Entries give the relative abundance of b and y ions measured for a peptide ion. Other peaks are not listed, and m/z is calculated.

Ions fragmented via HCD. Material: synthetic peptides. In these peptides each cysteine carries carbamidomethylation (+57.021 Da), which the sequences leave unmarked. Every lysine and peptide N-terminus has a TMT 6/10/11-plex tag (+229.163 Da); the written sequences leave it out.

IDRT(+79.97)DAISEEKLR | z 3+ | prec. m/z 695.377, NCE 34
m/z=175.12, i=480, ion=y(1)
m/z=288.20, i=80, ion=y(2)
m/z=307.69, i=70, ion=b(3)²⁺
m/z=323.23, i=220, ion=y(3)²⁺
m/z=343.25, i=80, ion=b(1)
m/z=387.76, i=260, ion=y(4)²⁺
m/z=398.20, i=160, ion=b(4)²⁺
m/z=452.28, i=80, ion=y(5)²⁺
m/z=455.72, i=440, ion=b(5)²⁺
m/z=458.28, i=490, ion=b(2)
m/z=491.23, i=230, ion=b(6)²⁺
m/z=495.79, i=110, ion=y(6)²⁺
m/z=547.78, i=90, ion=b(7)²⁺
m/z=552.33, i=110, ion=y(7)²⁺
m/z=587.85, i=999, ion=y(8)²⁺
m/z=614.38, i=50, ion=b(3)
m/z=645.37, i=330, ion=y(9)²⁺
m/z=813.92, i=80, ion=y(11)²⁺
m/z=910.42, i=90, ion=b(5)
m/z=955.51, i=110, ion=b(12)²⁺
m/z=990.58, i=250, ion=y(6)
m/z=1103.66, i=90, ion=y(7)
m/z=1174.70, i=200, ion=y(8)
m/z=1289.73, i=60, ion=y(9)

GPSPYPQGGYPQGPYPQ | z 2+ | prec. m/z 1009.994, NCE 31
m/z=147.08, i=100, ion=y(1)
m/z=244.13, i=999, ion=y(2)
m/z=287.19, i=10, ion=b(1)
m/z=407.19, i=40, ion=y(3)
m/z=471.28, i=80, ion=b(3)
m/z=504.25, i=40, ion=y(4)
m/z=561.27, i=110, ion=y(5)
m/z=731.39, i=240, ion=b(5)
m/z=786.38, i=210, ion=y(7)
m/z=956.50, i=60, ion=b(7)
m/z=1013.53, i=30, ion=b(8)
m/z=1070.55, i=110, ion=b(9)
m/z=1233.61, i=360, ion=b(10)
m/z=1288.60, i=10, ion=y(12)
m/z=1458.72, i=80, ion=b(12)
m/z=1515.74, i=40, ion=b(13)
m/z=1775.86, i=30, ion=b(15)

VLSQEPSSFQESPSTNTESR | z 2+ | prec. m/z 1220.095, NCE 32
m/z=175.12, i=80, ion=y(1)
m/z=262.15, i=250, ion=y(2)
m/z=329.24, i=599, ion=b(1)
m/z=391.19, i=60, ion=y(3)
m/z=442.32, i=470, ion=b(2)
m/z=492.24, i=60, ion=y(4)
m/z=529.35, i=220, ion=b(3)
m/z=606.28, i=80, ion=y(5)
m/z=657.41, i=340, ion=b(4)
m/z=707.33, i=70, ion=y(6)
m/z=786.46, i=999, ion=b(5)
m/z=827.37, i=70, ion=y(15)²⁺
m/z=883.51, i=40, ion=b(6)
m/z=891.42, i=280, ion=y(8)
m/z=970.54, i=60, ion=b(7)
m/z=978.45, i=310, ion=y(9)
m/z=1057.57, i=50, ion=b(8)
m/z=1107.49, i=80, ion=y(10)
m/z=1204.64, i=50, ion=b(9)
m/z=1235.55, i=90, ion=y(11)
m/z=1332.70, i=60, ion=b(10)
m/z=1382.62, i=60, ion=y(12)
m/z=1461.74, i=120, ion=b(11)
m/z=1548.77, i=80, ion=b(12)
m/z=1653.74, i=200, ion=y(15)

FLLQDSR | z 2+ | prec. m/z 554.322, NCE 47
m/z=175.12, i=350, ion=y(1)
m/z=262.15, i=999, ion=y(2)
m/z=377.18, i=50, ion=y(3)
m/z=377.24, i=500, ion=b(1)
m/z=490.32, i=410, ion=b(2)
m/z=505.24, i=30, ion=y(4)
m/z=603.41, i=130, ion=b(3)
m/z=618.32, i=30, ion=y(5)
m/z=731.40, i=40, ion=y(6)
m/z=846.49, i=40, ion=b(5)

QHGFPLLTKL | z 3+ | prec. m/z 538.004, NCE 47
m/z=120.08, i=470, ion=Imm-F
m/z=132.10, i=10, ion=y(1)
m/z=248.15, i=859, ion=b(2)²⁺
m/z=276.66, i=999, ion=b(3)²⁺
m/z=350.19, i=230, ion=b(4)²⁺
m/z=358.23, i=699, ion=b(1)
m/z=398.72, i=20, ion=b(5)²⁺
m/z=489.36, i=280, ion=y(2)
m/z=495.29, i=270, ion=b(2)
m/z=552.31, i=779, ion=b(3)
m/z=590.41, i=509, ion=y(3)
m/z=699.38, i=360, ion=b(4)
m/z=703.49, i=310, ion=y(4)
m/z=816.58, i=70, ion=y(5)
m/z=913.63, i=30, ion=y(6)

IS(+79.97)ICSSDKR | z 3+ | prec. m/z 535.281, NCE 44
m/z=175.12, i=320, ion=y(1)
m/z=266.69, i=999, ion=y(2)²⁺
m/z=324.21, i=20, ion=y(3)²⁺
m/z=343.25, i=180, ion=b(1)
m/z=367.72, i=20, ion=y(4)²⁺
m/z=411.24, i=30, ion=y(5)²⁺
m/z=491.25, i=20, ion=y(6)²⁺
m/z=510.25, i=10, ion=b(2)
m/z=532.38, i=110, ion=y(2)
m/z=547.79, i=40, ion=y(7)²⁺
m/z=821.47, i=20, ion=y(5)
m/z=981.50, i=30, ion=y(6)

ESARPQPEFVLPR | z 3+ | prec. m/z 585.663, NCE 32
m/z=175.12, i=80, ion=y(1)
m/z=272.17, i=80, ion=y(2)
m/z=337.20, i=100, ion=b(4)²⁺
m/z=385.26, i=70, ion=y(3)
m/z=385.72, i=220, ion=b(5)²⁺
m/z=429.25, i=230, ion=y(7)²⁺
m/z=449.75, i=999, ion=b(6)²⁺
m/z=484.32, i=120, ion=y(4)
m/z=498.28, i=60, ion=b(7)²⁺
m/z=541.80, i=20, ion=y(9)²⁺
m/z=562.80, i=300, ion=b(8)²⁺
m/z=631.39, i=360, ion=y(5)
m/z=636.33, i=230, ion=b(9)²⁺
m/z=673.38, i=140, ion=b(4)
m/z=685.87, i=240, ion=b(10)²⁺
m/z=742.41, i=160, ion=b(11)²⁺
m/z=760.44, i=150, ion=y(6)
m/z=770.44, i=20, ion=b(5)
m/z=857.49, i=949, ion=y(7)
m/z=898.49, i=210, ion=b(6)
m/z=985.55, i=40, ion=y(8)
m/z=1082.60, i=60, ion=y(9)
m/z=1124.59, i=10, ion=b(8)

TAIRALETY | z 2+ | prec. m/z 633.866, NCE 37
m/z=182.08, i=510, ion=y(1)
m/z=283.13, i=550, ion=y(2)
m/z=331.22, i=265, ion=b(1)
m/z=336.22, i=510, ion=b(4)²⁺
m/z=371.74, i=163, ion=b(5)²⁺
m/z=402.26, i=530, ion=b(2)
m/z=428.28, i=184, ion=b(6)²⁺
m/z=492.81, i=999, ion=b(7)²⁺
m/z=515.34, i=591, ion=b(3)
m/z=543.33, i=387, ion=b(8)²⁺
m/z=671.44, i=61, ion=b(4)
m/z=742.48, i=41, ion=b(5)
m/z=752.39, i=122, ion=y(6)
m/z=855.56, i=41, ion=b(6)
m/z=865.48, i=122, ion=y(7)
m/z=936.51, i=449, ion=y(8)
m/z=984.60, i=143, ion=b(7)

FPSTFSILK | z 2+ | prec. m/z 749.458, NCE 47
m/z=376.28, i=819, ion=y(1)
m/z=377.24, i=999, ion=b(1)
m/z=474.29, i=50, ion=b(2)
m/z=489.36, i=599, ion=y(2)
m/z=561.32, i=110, ion=b(3)
m/z=602.44, i=160, ion=y(3)
m/z=662.37, i=140, ion=b(4)
m/z=689.48, i=220, ion=y(4)
m/z=809.44, i=100, ion=b(5)
m/z=836.54, i=70, ion=y(5)
m/z=896.47, i=160, ion=b(6)
m/z=937.59, i=40, ion=y(6)
m/z=1009.56, i=20, ion=b(7)
m/z=1024.62, i=40, ion=y(7)
m/z=1121.68, i=100, ion=y(8)
m/z=1122.64, i=10, ion=b(8)

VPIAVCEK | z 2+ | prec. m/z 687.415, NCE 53
m/z=329.24, i=999, ion=b(1)
m/z=376.28, i=480, ion=y(1)
m/z=426.29, i=160, ion=b(2)
m/z=505.32, i=170, ion=y(2)
m/z=539.38, i=130, ion=b(3)
m/z=610.41, i=60, ion=b(4)
m/z=665.35, i=190, ion=y(3)
m/z=764.42, i=40, ion=y(4)
m/z=835.45, i=60, ion=y(5)

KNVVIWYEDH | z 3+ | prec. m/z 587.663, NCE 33
m/z=156.08, i=999, ion=y(1)
m/z=271.10, i=380, ion=y(2)
m/z=294.22, i=40, ion=b(1)²⁺
m/z=351.24, i=100, ion=b(2)²⁺
m/z=400.15, i=70, ion=y(3)
m/z=400.77, i=350, ion=b(3)²⁺
m/z=450.31, i=679, ion=b(4)²⁺
m/z=506.85, i=919, ion=b(5)²⁺
m/z=563.21, i=70, ion=y(4)
m/z=587.43, i=200, ion=b(1)
m/z=599.89, i=420, ion=b(6)²⁺
m/z=681.42, i=110, ion=b(7)²⁺
m/z=701.47, i=10, ion=b(2)
m/z=745.94, i=120, ion=b(8)²⁺
m/z=749.29, i=40, ion=y(5)
m/z=800.54, i=30, ion=b(3)
m/z=803.46, i=260, ion=b(9)²⁺
m/z=862.37, i=20, ion=y(6)
m/z=899.61, i=70, ion=b(4)
m/z=961.44, i=10, ion=y(7)
m/z=1012.69, i=80, ion=b(5)
m/z=1198.77, i=10, ion=b(6)

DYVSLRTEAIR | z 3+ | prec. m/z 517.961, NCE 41
m/z=175.12, i=999, ion=y(1)
m/z=288.20, i=30, ion=y(2)
m/z=345.20, i=290, ion=b(1)
m/z=359.24, i=180, ion=y(3)
m/z=373.22, i=10, ion=y(6)²⁺
m/z=429.76, i=20, ion=y(7)²⁺
m/z=482.28, i=40, ion=b(6)²⁺
m/z=488.28, i=90, ion=y(4)
m/z=508.26, i=400, ion=b(2)
m/z=522.81, i=10, ion=y(9)²⁺
m/z=532.80, i=20, ion=b(7)²⁺
m/z=589.33, i=260, ion=y(5)
m/z=597.32, i=340, ion=b(8)²⁺
m/z=604.34, i=220, ion=y(10)²⁺
m/z=607.33, i=220, ion=b(3)
m/z=632.84, i=150, ion=b(9)²⁺
m/z=694.36, i=200, ion=b(4)
m/z=807.45, i=40, ion=b(5)
m/z=1193.64, i=40, ion=b(8)